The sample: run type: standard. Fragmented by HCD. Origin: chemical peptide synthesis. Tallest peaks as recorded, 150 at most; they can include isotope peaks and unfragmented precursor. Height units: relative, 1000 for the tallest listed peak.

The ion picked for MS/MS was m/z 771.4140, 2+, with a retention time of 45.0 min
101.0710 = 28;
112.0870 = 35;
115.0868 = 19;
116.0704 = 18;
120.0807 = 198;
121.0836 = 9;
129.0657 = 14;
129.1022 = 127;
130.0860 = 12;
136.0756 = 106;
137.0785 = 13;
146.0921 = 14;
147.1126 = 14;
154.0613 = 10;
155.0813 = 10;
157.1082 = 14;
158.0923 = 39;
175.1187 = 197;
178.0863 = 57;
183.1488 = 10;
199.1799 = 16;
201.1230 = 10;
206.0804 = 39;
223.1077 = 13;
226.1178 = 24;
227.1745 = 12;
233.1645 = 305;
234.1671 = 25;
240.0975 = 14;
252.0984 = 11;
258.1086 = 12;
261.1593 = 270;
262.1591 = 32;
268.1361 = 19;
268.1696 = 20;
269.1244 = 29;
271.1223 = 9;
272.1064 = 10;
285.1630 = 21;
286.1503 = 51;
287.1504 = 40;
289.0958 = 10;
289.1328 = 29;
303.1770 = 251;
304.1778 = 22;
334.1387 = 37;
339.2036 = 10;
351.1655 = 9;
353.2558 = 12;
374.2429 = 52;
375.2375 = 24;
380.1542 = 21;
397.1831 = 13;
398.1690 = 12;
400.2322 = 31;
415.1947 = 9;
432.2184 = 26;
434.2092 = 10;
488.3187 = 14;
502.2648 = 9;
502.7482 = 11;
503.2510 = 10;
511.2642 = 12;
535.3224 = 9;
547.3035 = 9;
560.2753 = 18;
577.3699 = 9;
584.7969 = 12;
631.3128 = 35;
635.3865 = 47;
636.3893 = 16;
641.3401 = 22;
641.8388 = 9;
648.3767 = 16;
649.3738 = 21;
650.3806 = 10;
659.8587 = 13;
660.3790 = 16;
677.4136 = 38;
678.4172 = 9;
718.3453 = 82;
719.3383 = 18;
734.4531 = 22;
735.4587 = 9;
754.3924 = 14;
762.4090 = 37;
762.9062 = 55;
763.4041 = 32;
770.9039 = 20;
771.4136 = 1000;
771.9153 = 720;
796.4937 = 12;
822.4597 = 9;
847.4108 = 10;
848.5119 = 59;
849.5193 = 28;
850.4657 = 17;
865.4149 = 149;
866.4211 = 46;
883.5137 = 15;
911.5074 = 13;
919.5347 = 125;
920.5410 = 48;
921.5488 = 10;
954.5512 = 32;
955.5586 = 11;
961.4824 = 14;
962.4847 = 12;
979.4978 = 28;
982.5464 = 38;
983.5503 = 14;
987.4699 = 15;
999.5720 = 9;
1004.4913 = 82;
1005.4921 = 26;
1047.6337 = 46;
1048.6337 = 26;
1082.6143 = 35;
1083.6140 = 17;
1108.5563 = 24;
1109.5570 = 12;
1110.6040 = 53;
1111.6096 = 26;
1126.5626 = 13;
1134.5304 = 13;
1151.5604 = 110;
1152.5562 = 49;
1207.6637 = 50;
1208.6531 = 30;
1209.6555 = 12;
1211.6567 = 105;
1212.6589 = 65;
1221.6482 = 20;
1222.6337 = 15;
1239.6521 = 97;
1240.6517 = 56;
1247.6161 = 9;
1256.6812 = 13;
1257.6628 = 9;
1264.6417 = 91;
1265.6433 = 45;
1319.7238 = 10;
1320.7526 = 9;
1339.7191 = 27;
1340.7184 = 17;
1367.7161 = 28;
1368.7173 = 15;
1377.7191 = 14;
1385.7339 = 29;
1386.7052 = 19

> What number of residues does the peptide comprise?
Length: 12 residues.

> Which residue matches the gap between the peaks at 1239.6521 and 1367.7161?
The gap amounts to 128.0640; the matching residue is glutamine (Q) at residue mass 128.0586.

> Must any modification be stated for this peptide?
No modification to report.

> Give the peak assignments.
y1 = 175.12, y2 = 303.18, y3 = 432.22, y4 = 560.28, y5 = 631.31, y6 = 718.35, y7 = 865.41, y8 2+ = 511.26, y9 2+ = 584.80, y10 2+ = 641.34, b2 = 261.16, b3 = 374.24, b5 = 677.41, b7 = 911.51, b8 = 982.55, b9 = 1110.60, b10 = 1239.65, b11 = 1367.72, y1-H2O = 157.11, y1-NH3 = 158.09, y2-NH3 = 286.15, y3-NH3 = 415.19, y6-NH3 2+ = 351.17, y7-H2O = 847.41, y8-NH3 = 1004.49, y8-H2O 2+ = 502.26, y8-NH3 2+ = 502.75, y9-NH3 = 1151.56, y10-NH3 = 1264.64, y11-NH3 = 1377.72, b5-NH3 = 660.38, b9-NH3 2+ = 547.30, b10-H2O = 1221.65, b10-NH3 = 1222.63, a2 = 233.16, a7 = 883.51, a8 = 954.55, a9 = 1082.61, a10 = 1211.66, a11 = 1339.72, prec-H2O 2+ = 762.41, prec-NH3 2+ = 762.91, prec 2+ = 771.41, int LL-CO = 199.18, int LL = 227.17, int QE-H2O = 240.10, int QE = 258.11, int FR = 304.18, imm(Q) = 101.07, imm(R-NH3) = 112.09, imm(F) = 120.08, imm(F) M+1 = 121.08, a2 M+1 = 234.17, y8-NH3 2+ M+1 = 503.25, y10 2+ M+1 = 641.84, b5 M+1 = 678.42, prec-NH3 2+ M+1 = 763.40, prec 2+ M+1 = 771.92, y7 M+1 = 866.42, a8 M+1 = 955.56, b8 M+1 = 983.55, y8-NH3 M+1 = 1005.49, a9 M+1 = 1083.61, b9 M+1 = 1111.61, y9-NH3 M+1 = 1152.56, a10 M+1 = 1212.66, b10 M+1 = 1240.65, y10-NH3 M+1 = 1265.64, a11 M+1 = 1340.72, b11 M+1 = 1368.72

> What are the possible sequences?
  FLLFRFSAQEQR	0.99